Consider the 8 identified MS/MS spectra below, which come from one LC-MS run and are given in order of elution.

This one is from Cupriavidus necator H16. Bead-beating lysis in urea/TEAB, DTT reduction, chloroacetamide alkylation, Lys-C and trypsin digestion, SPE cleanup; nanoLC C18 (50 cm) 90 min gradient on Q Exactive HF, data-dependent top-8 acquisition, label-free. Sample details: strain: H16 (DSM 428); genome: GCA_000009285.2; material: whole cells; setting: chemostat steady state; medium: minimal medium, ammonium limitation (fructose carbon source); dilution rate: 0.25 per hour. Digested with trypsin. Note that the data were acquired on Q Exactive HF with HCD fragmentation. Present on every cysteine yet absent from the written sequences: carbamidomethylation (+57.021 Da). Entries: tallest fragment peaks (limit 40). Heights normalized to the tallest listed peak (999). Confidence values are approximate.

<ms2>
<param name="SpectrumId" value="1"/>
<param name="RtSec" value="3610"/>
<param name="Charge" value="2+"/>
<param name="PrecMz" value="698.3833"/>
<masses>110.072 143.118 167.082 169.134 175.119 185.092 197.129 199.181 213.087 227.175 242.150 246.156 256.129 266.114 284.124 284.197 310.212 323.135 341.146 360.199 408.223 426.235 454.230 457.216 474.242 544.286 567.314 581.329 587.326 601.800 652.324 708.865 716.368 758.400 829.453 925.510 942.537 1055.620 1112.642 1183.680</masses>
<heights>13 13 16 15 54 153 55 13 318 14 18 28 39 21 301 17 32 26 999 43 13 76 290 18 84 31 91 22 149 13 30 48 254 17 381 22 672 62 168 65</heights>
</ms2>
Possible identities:
- (+26)-DAAGILLEINNAR [good, 85%]
Measured neutral mass: 1394.752 Da
Order taken from the database: D1-A2
Ions assigned:
175.119: y1
185.092: a2
199.181: int. IL-CO
213.087: b2
227.175: int. IL
242.150: int. AGI
246.156: y2
256.129: a3
266.114: b3-H2O
284.124: b3
284.197: int. GIL
323.135: b4-H2O
341.146: b4
360.199: y3
426.235: a5
454.230: b5
457.216: y4-NH3
474.242: y4
567.314: b6
587.326: y5
716.368: y6
829.453: y7
925.510: y8-NH3
942.537: y8
1055.620: y9
1112.642: y10
1183.680: y11

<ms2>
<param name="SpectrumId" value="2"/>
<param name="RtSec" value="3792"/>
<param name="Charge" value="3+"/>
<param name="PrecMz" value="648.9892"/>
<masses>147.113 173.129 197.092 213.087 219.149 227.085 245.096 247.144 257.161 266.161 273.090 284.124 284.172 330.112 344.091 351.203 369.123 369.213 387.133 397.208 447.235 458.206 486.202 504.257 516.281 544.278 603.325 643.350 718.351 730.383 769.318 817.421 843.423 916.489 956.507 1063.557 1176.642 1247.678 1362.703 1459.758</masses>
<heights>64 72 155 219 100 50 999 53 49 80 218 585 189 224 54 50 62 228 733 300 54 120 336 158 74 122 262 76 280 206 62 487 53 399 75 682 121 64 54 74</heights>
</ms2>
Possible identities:
- (+26)-DMGGVPDAIFVVDVGYHK [good, 90%]
Measured neutral mass: 1943.946 Da
Order taken from the database: D1-M2
Ions assigned:
147.113: y1
213.087: int. PD
219.149: int. FV-CO
245.096: a2
247.144: int. FV
266.161: y2-H2O
273.090: b2
284.124: int. PDA
284.172: y2
330.112: b3
369.123: b4-H2O
387.133: b4
397.208: int. PDAI
447.235: y3
458.206: a5
486.202: b5
504.257: y4
544.278: int. PDAIF
603.325: y5
718.351: y6
730.383: y13 2+
769.318: b8
817.421: y7
916.489: y8
1063.557: y9
1176.642: y10
1247.678: y11
1362.703: y12
1459.758: y13

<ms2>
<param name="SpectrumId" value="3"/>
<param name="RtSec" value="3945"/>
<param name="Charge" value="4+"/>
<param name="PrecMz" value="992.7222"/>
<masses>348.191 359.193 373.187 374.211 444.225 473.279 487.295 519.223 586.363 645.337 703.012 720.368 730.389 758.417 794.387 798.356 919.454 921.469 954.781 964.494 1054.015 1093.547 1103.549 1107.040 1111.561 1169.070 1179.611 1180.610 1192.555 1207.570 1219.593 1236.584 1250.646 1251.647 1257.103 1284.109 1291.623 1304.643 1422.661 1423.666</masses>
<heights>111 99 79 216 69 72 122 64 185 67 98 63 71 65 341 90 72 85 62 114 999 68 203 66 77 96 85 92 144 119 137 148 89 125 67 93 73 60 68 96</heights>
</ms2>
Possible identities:
- ILM(ox)LVGDYAEDYETMVPFQALQMVGHTVHAACPDK isolated at M+2 [firm, 99%]
Formula: C175H269N43O54S4
Measured neutral mass: 3966.860 Da (M+2 peak)
Order taken from the database: I1-M3, G6-D7, A9-D11, P17-Q22, G25-V28, H29-A31, P33-K35
Ions assigned:
359.193: y3
373.187: int. PFQ
374.211: b3
444.225: int. PFQA
473.279: int. LM(ox)LV
487.295: b4
519.223: y4
586.363: b5
703.012: y19 3+
758.417: b7
798.356: y7
921.469: b8
1054.015: y19 2+
1103.549: y20 2+
1169.070: y21 2+
1192.555: y11
1219.593: y22 2+
1236.584: b11
1284.109: y23 2+
1291.623: y12
1422.661: y13
1423.666: y13 isotope

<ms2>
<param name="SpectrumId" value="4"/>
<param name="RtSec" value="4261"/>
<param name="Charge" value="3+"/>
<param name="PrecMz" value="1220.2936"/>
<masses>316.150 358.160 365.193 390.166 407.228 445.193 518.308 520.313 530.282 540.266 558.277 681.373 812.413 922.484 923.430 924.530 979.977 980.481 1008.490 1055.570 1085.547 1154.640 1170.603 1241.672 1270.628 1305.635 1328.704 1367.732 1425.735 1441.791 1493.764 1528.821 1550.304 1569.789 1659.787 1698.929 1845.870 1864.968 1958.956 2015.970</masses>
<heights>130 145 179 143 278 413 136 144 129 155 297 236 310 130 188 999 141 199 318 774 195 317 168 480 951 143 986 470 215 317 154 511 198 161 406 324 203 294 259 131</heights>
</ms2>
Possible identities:
- SLDEILEQDARPYEWLGLSLSSVMPAHVIYPK isolated at M+2 [firm, 99%]
Formula: C167H258N40O50S
Measured neutral mass: 3657.859 Da (M+2 peak)
Order taken from the database: S1-D3, E7-R11, P12-E14, P25-V28, Y30-K32
Ions assigned:
316.150: b3
358.160: int. LDE
390.166: int. PYE
407.228: y3
445.193: b4
518.308: int. PAHVI
520.313: y4
530.282: a5
540.266: b5-H2O
558.277: b5
681.373: int. PAHVIY
923.430: b15 2+
924.530: y8
979.977: b16 2+
980.481: b16 2+ isotope
1008.490: b17 2+
1055.570: y9
1154.640: y10
1241.672: y11
1270.628: b11
1328.704: y12
1441.791: y13
1493.764: y26 2+
1528.821: y14
1550.304: y27 2+
1659.787: b14
1698.929: y16
1845.870: b15
1958.956: b16
2015.970: b17

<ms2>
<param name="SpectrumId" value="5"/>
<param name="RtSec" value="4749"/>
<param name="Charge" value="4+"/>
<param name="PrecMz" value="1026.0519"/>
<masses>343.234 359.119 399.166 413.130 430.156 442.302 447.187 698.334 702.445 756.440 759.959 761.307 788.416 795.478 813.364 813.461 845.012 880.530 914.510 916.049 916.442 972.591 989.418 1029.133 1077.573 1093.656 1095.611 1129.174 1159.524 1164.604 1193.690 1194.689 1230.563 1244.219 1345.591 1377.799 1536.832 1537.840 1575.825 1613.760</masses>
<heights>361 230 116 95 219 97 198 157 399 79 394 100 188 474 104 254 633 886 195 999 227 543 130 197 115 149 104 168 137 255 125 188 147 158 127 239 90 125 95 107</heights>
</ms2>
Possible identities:
- DNEAPYADLGLADPGLTEAELLAAVADNPILLQRPVVVR isolated at M+2 [firm, 99%]
Formula: C182H296N48O59
Measured neutral mass: 4100.178 Da (M+2 peak)
Order taken from the database: D1-E3, P5-A7, D8-L9, G10-L11, P14-L16, N28-R39
Ions assigned:
359.119: b3
413.130: b4-NH3
430.156: b4
447.187: int. PYAD
702.445: y12 2+
759.959: y13 2+
761.307: b7
795.478: y14 2+
845.012: y15 2+
880.530: y16 2+
916.049: y17 2+
972.591: y18 2+
989.418: b9
1029.133: y19 2+
1093.656: y20 2+
1129.174: y21 2+
1159.524: b11
1193.690: y22 2+
1230.563: b12
1244.219: y23 2+
1345.591: b13
1377.799: y26 2+

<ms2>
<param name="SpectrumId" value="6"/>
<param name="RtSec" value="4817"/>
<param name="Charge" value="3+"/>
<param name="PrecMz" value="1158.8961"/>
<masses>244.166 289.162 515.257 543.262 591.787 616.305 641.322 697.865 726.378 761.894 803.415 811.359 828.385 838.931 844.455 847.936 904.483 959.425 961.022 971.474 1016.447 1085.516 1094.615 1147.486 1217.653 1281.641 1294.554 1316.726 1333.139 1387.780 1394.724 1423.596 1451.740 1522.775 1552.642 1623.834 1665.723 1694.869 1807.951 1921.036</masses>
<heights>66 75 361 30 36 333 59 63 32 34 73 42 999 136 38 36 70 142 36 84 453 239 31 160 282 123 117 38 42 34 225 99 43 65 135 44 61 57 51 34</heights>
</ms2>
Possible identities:
- DNIRVNCVNPVIGATALLEEFMGMPDTPENR isolated at M+2 [firm, 99%]
Formula: C147H238N42O49S3
Measured neutral mass: 3473.666 Da (M+2 peak)
Order taken from the database: D1-V8, P25-D26, P28-E29, N30-R31
Ions assigned:
289.162: y2
515.257: y4
543.262: b9 2+
591.787: b10 2+
616.305: y5
641.322: b11 2+
697.865: b12 2+
726.378: b13 2+
761.894: b14 2+
803.415: b15-H2O 2+
811.359: y7-NH3
828.385: y7
838.931: b16-H2O 2+
847.936: b16 2+
904.483: b17 2+
959.425: y8
961.022: b18 2+
971.474: b8
1016.447: y9
1085.516: b9
1147.486: y10
1281.641: b11
1294.554: y11
1394.724: b12
1423.596: y12
1451.740: b13
1522.775: b14
1552.642: y13
1623.834: b15
1665.723: y14
1694.869: b16
1807.951: b17
1921.036: b18

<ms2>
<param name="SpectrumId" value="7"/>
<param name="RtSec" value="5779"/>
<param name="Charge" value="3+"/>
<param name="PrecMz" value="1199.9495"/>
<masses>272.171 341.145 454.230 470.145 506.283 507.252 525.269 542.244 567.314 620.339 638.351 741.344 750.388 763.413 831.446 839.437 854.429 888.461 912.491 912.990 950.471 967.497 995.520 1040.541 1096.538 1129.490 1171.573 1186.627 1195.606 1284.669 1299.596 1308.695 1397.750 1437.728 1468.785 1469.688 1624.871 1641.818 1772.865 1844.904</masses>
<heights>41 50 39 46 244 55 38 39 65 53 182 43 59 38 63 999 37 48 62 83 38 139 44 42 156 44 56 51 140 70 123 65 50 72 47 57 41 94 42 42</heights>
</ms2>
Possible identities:
- GPADLLAPAYAMLLAGVQAMGFEIVEQPPREAAQA isolated at M+2 [firm, 99%]
Formula: C161H255N41O48S2
Measured neutral mass: 3596.827 Da (M+2 peak)
Order taken from the database: G1-D4, P8-A11, G16-V17, Q18-A19, G21-F22, P28-A35
Ions assigned:
341.145: b4
454.230: b5
567.314: b6
620.339: b7-H2O
638.351: b7
839.437: y8
950.471: y9-NH3
967.497: y9
1040.541: b11
1096.538: y10
1171.573: b12
1195.606: y11
1284.669: b13
1308.695: y12
1397.750: b14
1437.728: y13
1468.785: b15
1624.871: b17
1641.818: y15
1772.865: y16

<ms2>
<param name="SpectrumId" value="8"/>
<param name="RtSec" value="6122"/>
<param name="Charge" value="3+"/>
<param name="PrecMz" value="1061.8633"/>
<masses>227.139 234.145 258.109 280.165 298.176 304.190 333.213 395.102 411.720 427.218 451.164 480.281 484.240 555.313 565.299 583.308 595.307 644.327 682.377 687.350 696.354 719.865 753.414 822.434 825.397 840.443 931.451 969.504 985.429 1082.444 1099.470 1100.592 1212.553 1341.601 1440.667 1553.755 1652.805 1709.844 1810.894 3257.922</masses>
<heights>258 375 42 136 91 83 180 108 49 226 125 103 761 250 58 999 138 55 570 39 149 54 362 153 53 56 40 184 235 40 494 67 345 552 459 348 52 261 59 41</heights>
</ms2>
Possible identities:
- (+26)-VTAEGVVASFIDGTTGVLVELNCETDFVSK [good, 90%]
Measured neutral mass: 3182.568 Da
Order taken from the database: V1-T2, F10-I11, D12-T14, S29-K30
Ions assigned:
227.139: b2
234.145: y2
258.109: int. AEG
280.165: b3-H2O
298.176: b3
333.213: y3
427.218: b4
480.281: y4
484.240: b5
555.313: a6
565.299: b6-H2O
583.308: b6
595.307: y5
682.377: b7
696.354: y6
753.414: b8
822.434: b9-H2O
825.397: y7
840.443: b9
969.504: b10-H2O
985.429: y8
1082.444: y9-NH3
1099.470: y9
1100.592: b11
1212.553: y10
1341.601: y11
1440.667: y12
1553.755: y13
1652.805: y14
1709.844: y15
1810.894: y16